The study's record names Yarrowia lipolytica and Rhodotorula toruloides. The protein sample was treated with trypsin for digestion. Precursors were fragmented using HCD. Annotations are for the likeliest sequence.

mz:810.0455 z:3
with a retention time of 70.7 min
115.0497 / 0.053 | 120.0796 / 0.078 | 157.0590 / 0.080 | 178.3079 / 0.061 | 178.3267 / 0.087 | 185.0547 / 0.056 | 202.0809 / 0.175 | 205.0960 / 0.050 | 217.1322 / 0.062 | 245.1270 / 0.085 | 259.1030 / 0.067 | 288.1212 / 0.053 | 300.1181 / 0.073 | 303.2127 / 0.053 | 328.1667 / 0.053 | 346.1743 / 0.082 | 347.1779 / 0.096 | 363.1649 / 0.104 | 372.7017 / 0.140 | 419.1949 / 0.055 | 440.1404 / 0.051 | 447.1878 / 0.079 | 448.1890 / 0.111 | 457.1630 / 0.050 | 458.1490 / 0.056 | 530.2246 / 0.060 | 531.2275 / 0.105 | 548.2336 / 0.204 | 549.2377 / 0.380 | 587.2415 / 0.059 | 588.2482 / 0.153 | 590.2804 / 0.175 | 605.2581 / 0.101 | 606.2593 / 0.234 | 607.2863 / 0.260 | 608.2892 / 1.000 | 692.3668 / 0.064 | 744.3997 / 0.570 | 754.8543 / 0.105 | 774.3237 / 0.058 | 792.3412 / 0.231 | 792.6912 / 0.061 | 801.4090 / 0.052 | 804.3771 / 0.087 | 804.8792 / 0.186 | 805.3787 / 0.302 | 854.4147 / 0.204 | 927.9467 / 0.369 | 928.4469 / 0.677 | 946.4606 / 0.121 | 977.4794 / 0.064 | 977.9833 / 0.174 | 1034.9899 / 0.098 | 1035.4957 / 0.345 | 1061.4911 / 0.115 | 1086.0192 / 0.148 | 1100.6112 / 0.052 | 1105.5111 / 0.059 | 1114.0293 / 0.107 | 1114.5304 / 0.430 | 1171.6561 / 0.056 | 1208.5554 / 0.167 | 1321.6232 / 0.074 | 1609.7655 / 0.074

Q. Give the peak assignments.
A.
m/z 303.21: y(2)
m/z 744.40: y(7)
m/z 372.70: y(7)++
m/z 946.46: y(9)
m/z 1061.49: y(10)
m/z 1208.56: y(11)
m/z 1321.62: y(12)
m/z 804.88: y(15)++
m/z 854.41: y(16)++
m/z 927.95: y(17)++
m/z 977.48: y(18)++
m/z 1034.99: y(19)++
m/z 1114.03: y(21)++
m/z 202.08: b(2)
m/z 259.10: b(3)
m/z 928.45: y(9)-H2O
m/z 1105.51: y(21)-NH3++
m/z 185.05: b(2)-NH3
m/z 457.16: b(5)-H2O
m/z 458.15: b(5)-NH3
m/z 804.38: precursor-NH3+++
m/z 288.12: TGE internal
m/z 300.12: SDP internal
m/z 120.08: imm. F
m/z 805.38: y(15)++ isotope

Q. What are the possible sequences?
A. SNGTDVFVTGEIFDSDPAGSERK [99%]

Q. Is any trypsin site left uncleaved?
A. The number of missed sites is 1: after R22.